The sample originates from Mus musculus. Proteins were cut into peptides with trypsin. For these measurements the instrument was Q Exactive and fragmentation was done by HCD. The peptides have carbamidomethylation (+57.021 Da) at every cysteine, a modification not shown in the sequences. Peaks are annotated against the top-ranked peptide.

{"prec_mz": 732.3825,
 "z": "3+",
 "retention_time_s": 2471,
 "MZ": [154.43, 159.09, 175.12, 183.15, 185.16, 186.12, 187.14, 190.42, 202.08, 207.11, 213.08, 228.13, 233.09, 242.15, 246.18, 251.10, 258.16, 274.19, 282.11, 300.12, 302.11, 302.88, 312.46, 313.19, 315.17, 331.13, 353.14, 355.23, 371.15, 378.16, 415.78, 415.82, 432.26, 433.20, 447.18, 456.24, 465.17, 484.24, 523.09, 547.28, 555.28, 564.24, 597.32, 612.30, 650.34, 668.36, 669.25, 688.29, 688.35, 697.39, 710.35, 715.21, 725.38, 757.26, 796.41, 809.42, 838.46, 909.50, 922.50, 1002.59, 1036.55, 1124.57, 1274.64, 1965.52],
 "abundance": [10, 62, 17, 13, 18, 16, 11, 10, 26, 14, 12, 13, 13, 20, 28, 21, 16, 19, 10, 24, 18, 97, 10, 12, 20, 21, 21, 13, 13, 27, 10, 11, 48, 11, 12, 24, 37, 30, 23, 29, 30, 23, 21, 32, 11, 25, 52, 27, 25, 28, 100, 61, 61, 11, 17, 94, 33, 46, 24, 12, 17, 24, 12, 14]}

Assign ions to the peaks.
710.35 = y5+; 809.42 = y6+; 159.09 = immonium W; 725.38 = b8+; 432.26 = y3+; 909.50 = b10+; 465.17 = int. YDW; 838.46 = b9+; 484.24 = b5+; 555.28 = int. PDSALA; 547.28 = y4+; 697.39 = a8+; 246.18 = y2+; 378.16 = int. VYD; 668.36 = b7+; 300.12 = int. PDS; 456.24 = a5+; 922.50 = y7+; 564.24 = int. VYDW; 597.32 = b6+; 242.15 = int. LAG; 315.17 = int. SNL; 1036.55 = y8+; 371.15 = int. PDSA; 183.15 = a2+; 355.23 = int. LAGL; 313.19 = int. ALAG; 650.34 = b7-H2O+; 282.11 = int. PDS-H2O

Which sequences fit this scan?
LPDSALAGLAYSNLVYDWVK, probability 99%

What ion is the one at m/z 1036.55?
The peak at m/z 1036.55 is the ion y8+, which here means the last 8 residues (NLVYDWVK), charge 1+.

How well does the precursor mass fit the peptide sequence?
From the calculated m/z, 732.3843, an error of -2.4 ppm follows.